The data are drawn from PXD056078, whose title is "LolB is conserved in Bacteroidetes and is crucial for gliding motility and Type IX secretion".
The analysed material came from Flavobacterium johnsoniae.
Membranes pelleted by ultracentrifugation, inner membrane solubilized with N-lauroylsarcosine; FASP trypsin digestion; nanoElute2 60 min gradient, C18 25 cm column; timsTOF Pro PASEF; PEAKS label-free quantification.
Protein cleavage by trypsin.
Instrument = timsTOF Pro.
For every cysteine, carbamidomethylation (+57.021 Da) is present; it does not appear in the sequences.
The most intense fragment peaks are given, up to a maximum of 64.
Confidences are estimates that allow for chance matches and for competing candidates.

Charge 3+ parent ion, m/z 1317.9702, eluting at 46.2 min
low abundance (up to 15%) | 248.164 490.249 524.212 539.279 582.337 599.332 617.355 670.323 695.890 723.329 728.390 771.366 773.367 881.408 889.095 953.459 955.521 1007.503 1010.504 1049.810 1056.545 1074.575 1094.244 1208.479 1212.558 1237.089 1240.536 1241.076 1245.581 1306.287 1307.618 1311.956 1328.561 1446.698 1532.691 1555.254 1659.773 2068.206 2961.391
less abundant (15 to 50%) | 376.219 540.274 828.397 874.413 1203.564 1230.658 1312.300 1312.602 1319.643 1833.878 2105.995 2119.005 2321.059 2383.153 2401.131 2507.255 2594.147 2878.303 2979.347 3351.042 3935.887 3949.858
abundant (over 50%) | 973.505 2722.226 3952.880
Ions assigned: 248.164 y2, 376.219 y3, 539.279 y4, 670.323 y5, 771.366 y6, 828.397 y7, 1203.564 y10, 723.329 y13^2+, 1532.691 y14, 1833.878 y17, 2105.995 y20, 2594.147 y25, 2722.226 y26, 2878.303 y28, 2979.347 y29, 617.355 b6, 973.505 b9, 1074.575 b10, 1230.658 b12, 2119.005 b21, 2507.255 b25, 2961.391 y29-H2O, 1659.773 y32-NH3^2+, 599.332 b6-H2O, 728.390 b7-H2O, 955.521 b9-H2O, 1056.545 b10-H2O, 1311.956 parent-H2O^3+, 1312.300 parent-NH3^3+
Candidates: {"ITTTSIEQVTGVQNGTSESNASTLSGANFDLGTMYQTK": "90%"}
Mods: none; Chemical formula: C165H267N45O65S; Monoisotopic mass: 3950.8691 Da; Precursor mass error: +5.0 ppm; Intensity explained: 53%; Cleavages seen: 16 of 37; Protein: Long-chain fatty acid transport protein (SAMN05444388_101530, A0A1M5GR50); Organism: Flavobacterium johnsoniae; Order taken from the database: I1-I6, E7-V9, G11-V12, N14-E18, S19-A21, S22-L24, G26-N28, F29-L31, T37-K38